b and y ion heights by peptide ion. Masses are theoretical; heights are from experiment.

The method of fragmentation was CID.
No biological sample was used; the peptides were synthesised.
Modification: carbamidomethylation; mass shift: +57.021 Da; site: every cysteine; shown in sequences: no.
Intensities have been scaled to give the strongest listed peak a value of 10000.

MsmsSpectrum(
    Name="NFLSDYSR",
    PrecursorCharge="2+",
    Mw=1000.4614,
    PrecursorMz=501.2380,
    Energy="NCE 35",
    msms=[(175.119, 271, "y1"), (262.119, 3550, "b2"), (262.151, 3550, "y2"), (370.682, 101, "y6 2+"), (375.203, 3909, "b3"), (425.214, 553, "y3"), (444.217, 527, "y7 2+"), (462.235, 510, "b4"), (540.241, 1033, "y4"), (577.262, 240, "b5"), (627.273, 7065, "y5"), (740.325, 10000, "b6"), (740.357, 10000, "y6"), (827.357, 52, "b7"), (887.426, 60, "y7")]
)

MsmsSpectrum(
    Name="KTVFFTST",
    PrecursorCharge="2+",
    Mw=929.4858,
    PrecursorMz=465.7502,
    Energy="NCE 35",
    msms=[(207.098, 1998, "y2"), (230.150, 343, "b2"), (308.145, 4253, "y3"), (312.181, 90, "b5 2+"), (329.218, 2627, "b3"), (362.705, 92, "b6 2+"), (406.221, 614, "b7 2+"), (455.214, 4133, "y4"), (476.287, 4250, "b4"), (602.282, 3635, "y5"), (623.355, 10000, "b5"), (701.350, 535, "y6"), (724.403, 5771, "b6"), (802.398, 62, "y7"), (811.435, 6650, "b7")]
)

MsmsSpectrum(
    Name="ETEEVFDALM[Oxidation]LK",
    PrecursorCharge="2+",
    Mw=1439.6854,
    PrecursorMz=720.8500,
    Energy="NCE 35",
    msms=[(231.098, 26, "b2"), (260.197, 401, "y2"), (360.140, 188, "b3"), (407.232, 2583, "y3"), (427.228, 62, "y7 2+"), (476.762, 13, "y8 2+"), (489.183, 394, "b4"), (520.316, 1775, "y4"), (541.284, 46, "y9 2+"), (588.251, 1843, "b5"), (591.353, 1136, "y5"), (605.805, 467, "y10 2+"), (656.329, 84, "y11 2+"), (706.380, 3660, "y6"), (735.320, 299, "b6"), (850.346, 286, "b7"), (853.449, 10000, "y7"), (921.384, 613, "b8"), (952.517, 2476, "y8"), (1034.468, 1436, "b9"), (1081.560, 1086, "y9"), (1181.503, 553, "b10"), (1210.602, 381, "y10"), (1294.587, 635, "b11")]
)

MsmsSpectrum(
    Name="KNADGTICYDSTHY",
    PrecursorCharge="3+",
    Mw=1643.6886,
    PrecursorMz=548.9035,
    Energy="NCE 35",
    msms=[(160.074, 2, "y2 2+"), (182.081, 984, "y1"), (215.108, 32, "b4 2+"), (243.145, 54, "b2"), (254.114, 117, "y4 2+"), (294.143, 147, "b6 2+"), (311.627, 221, "y5 2+"), (314.182, 111, "b3"), (319.140, 1040, "y2"), (350.685, 1188, "b7 2+"), (393.159, 3535, "y6 2+"), (420.188, 685, "y3"), (429.209, 244, "b4"), (430.700, 3674, "b8 2+"), (473.174, 10000, "y7 2+"), (486.231, 224, "b5"), (507.220, 2286, "y4"), (512.232, 4031, "b9 2+"), (529.716, 1898, "y8 2+"), (569.745, 3550, "b10 2+"), (580.240, 184, "y9 2+"), (587.278, 2744, "b6"), (608.751, 200, "y10 2+"), (613.261, 958, "b11 2+"), (622.247, 5220, "y5"), (663.785, 369, "b12 2+"), (666.264, 391, "y11 2+"), (700.362, 5132, "b7"), (732.315, 9854, "b13 2+"), (758.804, 636, "y13 2+"), (785.310, 8560, "y6"), (860.393, 1633, "b8"), (945.341, 4116, "y7"), (1023.456, 74, "b9"), (1058.425, 50, "y8"), (1138.483, 8, "b10"), (1326.563, 2, "b12")]
)

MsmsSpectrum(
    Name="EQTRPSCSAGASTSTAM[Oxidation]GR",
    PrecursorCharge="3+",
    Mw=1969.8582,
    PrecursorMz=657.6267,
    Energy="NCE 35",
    msms=[(225.610, 26, "y4 2+"), (232.140, 992, "y2"), (258.108, 186, "b2"), (258.132, 186, "b4 2+"), (276.134, 85, "y5 2+"), (306.659, 19, "b5 2+"), (319.650, 177, "y6 2+"), (350.175, 55, "b6 2+"), (359.156, 125, "b3"), (370.174, 296, "y7 2+"), (379.176, 1953, "y3"), (413.690, 531, "y8 2+"), (430.190, 169, "b7 2+"), (449.208, 431, "y9 2+"), (450.213, 4526, "y4"), (473.706, 193, "b8 2+"), (477.719, 509, "y10 2+"), (509.225, 2886, "b9 2+"), (513.238, 299, "y11 2+"), (515.257, 881, "b4"), (537.735, 1802, "b10 2+"), (551.261, 5923, "y5"), (573.254, 10000, "b11 2+"), (612.310, 339, "b5"), (616.770, 5513, "b12 2+"), (636.769, 1183, "y13 2+"), (638.293, 8008, "y6"), (667.294, 1964, "b13 2+"), (680.285, 48, "y14 2+"), (699.342, 127, "b6"), (710.810, 3274, "b14 2+"), (728.811, 950, "y15 2+"), (739.340, 5117, "y7"), (761.334, 2839, "b15 2+"), (796.852, 1713, "b16 2+"), (806.862, 161, "y16 2+"), (826.372, 5254, "y8"), (857.386, 1078, "y17 2+"), (859.373, 269, "b7"), (870.370, 2371, "b17 2+"), (897.409, 778, "y9"), (898.881, 670, "b18 2+"), (921.415, 360, "y18 2+"), (946.405, 221, "b8"), (954.431, 1542, "y10"), (1017.442, 643, "b9"), (1025.468, 180, "y11"), (1074.463, 465, "b10"), (1112.500, 71, "y12"), (1145.500, 632, "b11"), (1232.532, 35, "b12"), (1333.580, 25, "b13")]
)

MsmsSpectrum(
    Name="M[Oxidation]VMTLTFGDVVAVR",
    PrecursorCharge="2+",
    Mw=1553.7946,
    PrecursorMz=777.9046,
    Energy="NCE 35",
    msms=[(247.111, 656, "b2"), (274.187, 490, "y2"), (345.224, 2495, "y3"), (358.208, 50, "y7 2+"), (378.152, 1560, "b3"), (444.293, 1747, "y4"), (479.199, 1359, "b4"), (482.267, 79, "y9 2+"), (543.361, 1133, "y5"), (589.332, 244, "y11 2+"), (592.283, 1956, "b5"), (654.853, 527, "y12 2+"), (658.388, 1793, "y6"), (693.331, 2251, "b6"), (704.387, 109, "y13 2+"), (715.410, 7734, "y7"), (840.399, 1153, "b7"), (862.478, 6094, "y8"), (897.421, 897, "b8"), (963.526, 10000, "y9"), (1012.448, 848, "b9"), (1076.610, 3069, "y10"), (1111.516, 1316, "b10"), (1177.658, 4150, "y11"), (1210.585, 1801, "b11"), (1281.622, 445, "b12"), (1308.698, 2866, "y12"), (1380.690, 1313, "b13"), (1407.766, 214, "y13")]
)

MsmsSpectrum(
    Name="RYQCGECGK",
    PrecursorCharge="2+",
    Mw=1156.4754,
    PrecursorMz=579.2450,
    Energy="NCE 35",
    msms=[(204.134, 1123, "y2"), (304.634, 143, "b4 2+"), (320.172, 592, "b2"), (333.145, 85, "b5 2+"), (364.165, 5952, "y3"), (397.666, 139, "b6 2+"), (448.230, 1322, "b3"), (477.681, 387, "b7 2+"), (493.208, 500, "y4"), (501.194, 1536, "y8 2+"), (506.192, 1132, "b8 2+"), (550.229, 3066, "y5"), (608.261, 1937, "b4"), (665.282, 782, "b5"), (710.260, 1685, "y6"), (794.325, 10000, "b6"), (838.318, 183, "y7"), (954.356, 3384, "b7"), (1001.382, 1179, "y8"), (1011.377, 3965, "b8")]
)